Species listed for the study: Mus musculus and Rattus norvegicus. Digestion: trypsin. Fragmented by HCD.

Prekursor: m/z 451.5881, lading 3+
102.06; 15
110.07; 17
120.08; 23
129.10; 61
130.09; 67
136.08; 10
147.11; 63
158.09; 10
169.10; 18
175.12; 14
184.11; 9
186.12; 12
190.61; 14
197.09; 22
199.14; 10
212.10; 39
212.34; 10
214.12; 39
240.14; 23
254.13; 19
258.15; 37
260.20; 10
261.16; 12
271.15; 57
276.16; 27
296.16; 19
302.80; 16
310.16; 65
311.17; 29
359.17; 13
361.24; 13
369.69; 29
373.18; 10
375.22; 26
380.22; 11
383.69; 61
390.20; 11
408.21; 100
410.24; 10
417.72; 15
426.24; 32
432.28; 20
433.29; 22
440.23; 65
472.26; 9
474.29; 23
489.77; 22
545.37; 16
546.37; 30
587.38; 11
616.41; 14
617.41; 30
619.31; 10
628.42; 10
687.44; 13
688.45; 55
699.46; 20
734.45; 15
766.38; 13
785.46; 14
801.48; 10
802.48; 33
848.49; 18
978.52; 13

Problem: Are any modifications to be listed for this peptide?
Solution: Modifications to report: none.

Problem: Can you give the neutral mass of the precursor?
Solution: Applying (m/z − 1.00728) × 3 yields 1351.742 Da.

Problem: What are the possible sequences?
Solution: NRHPNFLVVEK
P(correct): 0.99
Could also be: none in contention

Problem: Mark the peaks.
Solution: 102.06 imm. E, 110.07 imm. H, 120.08 imm. F, 129.10 y1-18, 130.09 y1-17, 147.11 y1, 184.11 internal PN-28, 199.14 internal VV, 212.10 internal PN, 254.13 b2-17, 258.15 y2-18, 261.16 internal FL, 271.15 b2, 276.16 y2, 310.16 b5(2+), 359.17 internal PNF, 375.22 y3, 380.22 a3, 383.69 b6(2+), 390.20 b3-18, 408.21 b3, 440.23 b7(2+), 472.26 internal PNFL, 474.29 y4, 489.77 b8(2+), 587.38 y5, 619.31 b5, 734.45 y6, 766.38 b6, 848.49 y7, 978.52 b8

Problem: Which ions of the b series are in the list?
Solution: b2, b3, b5, b6, b7 and b8.

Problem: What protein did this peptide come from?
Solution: V-type proton ATPase subunit F (Atp6v1f, Q9D1K2, Mus musculus), residues 31 to 41; it is shared, with other genes numbering 1.